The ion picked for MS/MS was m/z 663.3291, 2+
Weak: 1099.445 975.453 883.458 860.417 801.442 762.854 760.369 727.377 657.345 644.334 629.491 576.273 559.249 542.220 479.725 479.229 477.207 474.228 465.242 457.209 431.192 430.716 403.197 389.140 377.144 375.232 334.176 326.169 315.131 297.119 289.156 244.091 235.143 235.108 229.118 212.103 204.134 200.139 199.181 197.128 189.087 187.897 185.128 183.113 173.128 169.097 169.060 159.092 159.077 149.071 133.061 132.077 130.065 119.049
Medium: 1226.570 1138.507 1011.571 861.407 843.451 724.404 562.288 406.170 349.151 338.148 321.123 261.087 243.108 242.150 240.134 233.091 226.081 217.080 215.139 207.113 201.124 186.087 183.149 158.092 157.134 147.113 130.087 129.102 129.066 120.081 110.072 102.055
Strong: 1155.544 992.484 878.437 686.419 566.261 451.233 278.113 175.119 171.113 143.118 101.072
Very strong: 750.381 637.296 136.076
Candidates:
1. VAYNQIADIM(+31.99)R | 90%
Modifications: dioxidation on M10; Molecular formula: C56H92N16O19S; Bonds covered: 10 of 10; Residues whose order the peaks leave open: none
Assignments:
immonium Q 101.072
immonium Y 136.076
a2 143.118
int IA-CO 157.134
y1-NH3 158.092
b2 171.113
y1 175.119
int IA 185.128
int DI-CO 201.124
int AY-CO 207.113
int DI 229.118
int AY 235.108
int QI 242.150
int NQ 243.108
int YN 278.113
y2-NH3 321.123
b3 334.176
y2 338.148
int AYN 349.151
int YNQ 406.170
y7-H2O++ 430.716
b4-NH3 431.192
y3 451.233
int AYNQ 477.207
b5-NH3 559.249
y4 566.261
b5 576.273
y5 637.296
y6 750.381
y7-H2O 860.417
y7-NH3 861.407
y7 878.437
y8-NH3 975.453
y8 992.484
y9-NH3 1138.507
y9 1155.544
y10 1226.570

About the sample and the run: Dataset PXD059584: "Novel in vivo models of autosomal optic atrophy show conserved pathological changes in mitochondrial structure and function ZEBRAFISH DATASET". Sampled organism(s): Danio rerio. Experimental condition: material: larval heads. The sample was digested using trypsin. Instrument = Q Exactive. Charge deconvolution was applied to those fragments whose charge was readable.